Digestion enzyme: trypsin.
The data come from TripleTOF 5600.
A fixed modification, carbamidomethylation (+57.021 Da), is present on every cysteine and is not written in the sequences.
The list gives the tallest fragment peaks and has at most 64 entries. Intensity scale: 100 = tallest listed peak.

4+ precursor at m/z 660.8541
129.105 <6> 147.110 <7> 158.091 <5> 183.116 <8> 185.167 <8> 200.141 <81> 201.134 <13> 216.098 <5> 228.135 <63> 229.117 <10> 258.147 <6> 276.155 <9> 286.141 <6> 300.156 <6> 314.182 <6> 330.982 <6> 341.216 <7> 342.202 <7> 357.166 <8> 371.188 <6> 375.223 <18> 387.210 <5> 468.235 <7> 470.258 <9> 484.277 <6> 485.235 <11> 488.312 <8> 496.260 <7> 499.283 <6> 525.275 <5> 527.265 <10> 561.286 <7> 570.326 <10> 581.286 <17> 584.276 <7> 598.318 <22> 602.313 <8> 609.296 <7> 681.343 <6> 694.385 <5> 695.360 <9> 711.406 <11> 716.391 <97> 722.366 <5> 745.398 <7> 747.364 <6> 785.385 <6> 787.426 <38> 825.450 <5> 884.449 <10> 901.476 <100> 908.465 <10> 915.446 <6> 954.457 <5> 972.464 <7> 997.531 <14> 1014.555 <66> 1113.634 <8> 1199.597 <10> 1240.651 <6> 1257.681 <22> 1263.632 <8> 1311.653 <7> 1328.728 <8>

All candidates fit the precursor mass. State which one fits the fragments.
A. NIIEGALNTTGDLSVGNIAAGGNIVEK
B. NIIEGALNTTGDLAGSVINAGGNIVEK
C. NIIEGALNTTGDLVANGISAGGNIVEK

Chosen: B (NIIEGALNTTGDLAGSVINAGGNIVEK).

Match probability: 99%
Matched peaks: 901.476 (y9), 716.391 (y7), 200.141 (a2), 1014.555 (y10), 228.135 (b2), 787.426 (y8), 1257.681 (y13), 598.318 (b6), 375.223 (y3), 581.286 (b6-NH3), 997.531 (y10-NH3), 711.406 (b7), 884.449 (y9-NH3), 229.117 (int. DL), 1199.597 (b12), 570.326 (a6), 908.465 (y19 2+), 276.155 (y2), 470.258 (b4), 1113.634 (y11), 488.312 (y4), 1328.728 (y14), 341.216 (b3), 342.202 (int. IVE), 300.156 (int. IEG), 1240.651 (y13-NH3), 258.147 (y2-H2O), 286.141 (int. GDL), 825.450 (b8), 694.385 (b7-NH3), 216.098 (int. NT)